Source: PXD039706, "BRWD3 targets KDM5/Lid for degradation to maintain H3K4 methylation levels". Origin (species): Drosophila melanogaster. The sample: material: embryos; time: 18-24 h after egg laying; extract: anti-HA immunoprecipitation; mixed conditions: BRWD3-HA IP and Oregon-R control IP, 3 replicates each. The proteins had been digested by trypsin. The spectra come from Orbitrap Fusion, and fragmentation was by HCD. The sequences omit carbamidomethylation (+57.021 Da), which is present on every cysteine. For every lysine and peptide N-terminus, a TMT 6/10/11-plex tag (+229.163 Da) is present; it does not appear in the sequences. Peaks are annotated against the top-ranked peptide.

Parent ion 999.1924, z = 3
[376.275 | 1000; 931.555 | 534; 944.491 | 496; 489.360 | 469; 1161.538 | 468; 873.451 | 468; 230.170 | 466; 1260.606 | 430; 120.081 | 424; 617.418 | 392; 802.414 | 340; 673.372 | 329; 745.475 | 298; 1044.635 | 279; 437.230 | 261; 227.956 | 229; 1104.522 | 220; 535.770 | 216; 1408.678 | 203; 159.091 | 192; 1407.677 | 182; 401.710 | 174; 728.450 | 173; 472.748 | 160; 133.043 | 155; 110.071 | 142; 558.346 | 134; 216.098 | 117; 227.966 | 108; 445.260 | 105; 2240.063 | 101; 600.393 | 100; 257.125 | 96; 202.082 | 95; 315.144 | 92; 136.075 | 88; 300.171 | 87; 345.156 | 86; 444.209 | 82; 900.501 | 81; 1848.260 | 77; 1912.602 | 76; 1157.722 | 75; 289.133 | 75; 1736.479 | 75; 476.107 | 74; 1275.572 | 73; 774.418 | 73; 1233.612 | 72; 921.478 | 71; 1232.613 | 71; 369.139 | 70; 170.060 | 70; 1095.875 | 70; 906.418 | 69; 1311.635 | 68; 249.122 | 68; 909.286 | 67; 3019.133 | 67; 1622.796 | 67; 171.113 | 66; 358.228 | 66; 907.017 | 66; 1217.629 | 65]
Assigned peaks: 376.275 -> y1 +K | 489.360 -> y2 +I | 617.418 -> y3 +Q | 745.475 -> y4 +Q | 931.555 -> y5 +W | 1044.635 -> y6 +L | 1157.722 -> y7 +I | 358.228 -> b1 +Q | 445.260 -> b2 +S | 558.346 -> b3 +L | 673.372 -> b4 +D | 802.414 -> b5 +E | 873.451 -> b6 +A | 944.491 -> b7 +A | 1104.522 -> b8 +C | 1161.538 -> b9 +G | 1260.606 -> b10 +V | 1407.677 -> b11 +F | 600.393 -> y3-NH3 | 728.450 -> y4-NH3 | 774.418 -> a5 | 1232.613 -> a10 | 202.082 -> internal NS | 216.098 -> internal TN | 249.122 -> internal FT | 257.125 -> internal QQ | 300.171 -> internal LW | 315.144 -> internal WQ | 444.209 -> internal NSEI | 120.081 -> F immonium | 133.043 -> C(cam) immonium | 159.091 -> W immonium | 230.170 -> intact tag | 1233.612 -> a10 M+1 | 1408.678 -> b11 M+1
Assignment: QSLDEAACGVFTNSEILWQQIK
Confidence in the match: 99%
Modifications: only the fixed ones
Backbone bonds with an ion: 18 of 21
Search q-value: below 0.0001
Protein match: Cytosol aminopeptidase (S-Lap1, Q9VSM6)
Residues: 427-448
Measured neutral mass: 2994.555 Da
Order not shown by the fragments: T12-E15